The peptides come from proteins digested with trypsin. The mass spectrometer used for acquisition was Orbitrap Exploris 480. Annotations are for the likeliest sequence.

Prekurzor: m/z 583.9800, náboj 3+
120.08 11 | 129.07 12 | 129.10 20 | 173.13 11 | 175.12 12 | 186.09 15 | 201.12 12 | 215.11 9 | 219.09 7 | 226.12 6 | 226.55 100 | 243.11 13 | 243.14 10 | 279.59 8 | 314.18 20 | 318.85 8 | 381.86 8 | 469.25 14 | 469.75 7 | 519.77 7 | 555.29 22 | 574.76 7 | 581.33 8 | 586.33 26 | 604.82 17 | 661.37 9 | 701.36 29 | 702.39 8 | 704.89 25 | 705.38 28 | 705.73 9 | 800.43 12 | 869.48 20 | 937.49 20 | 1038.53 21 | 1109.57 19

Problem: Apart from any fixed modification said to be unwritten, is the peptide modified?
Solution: No, none to report.

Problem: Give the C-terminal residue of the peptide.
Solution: The residue is arginine (R).

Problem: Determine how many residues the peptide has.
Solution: It has 18 residues.

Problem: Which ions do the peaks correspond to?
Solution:
* 129.07 = b2
* 173.13 = SI-CO internal
* 175.12 = y1
* 186.09 = b3
* 201.12 = SI internal
* 215.11 = a4
* 243.11 = b4
* 469.25 = y8^2+
* 519.77 = y9^2+
* 555.29 = y10^2+
* 586.33 = y5
* 604.82 = y11^2+
* 661.37 = y12^2+
* 701.36 = y6
* 704.89 = y13^2+
* 705.38 = y13^2+ iso1
* 800.43 = y7
* 937.49 = y8
* 1038.53 = y9
* 1109.57 = y10

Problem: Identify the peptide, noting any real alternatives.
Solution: AGGGVSIVATHVDSPNLR 99%

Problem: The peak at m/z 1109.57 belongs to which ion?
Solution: At m/z 1109.57 the ion is y10, which denotes the last 10 residues (ATHVDSPNLR), charge 1+.

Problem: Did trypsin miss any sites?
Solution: No missed cleavages.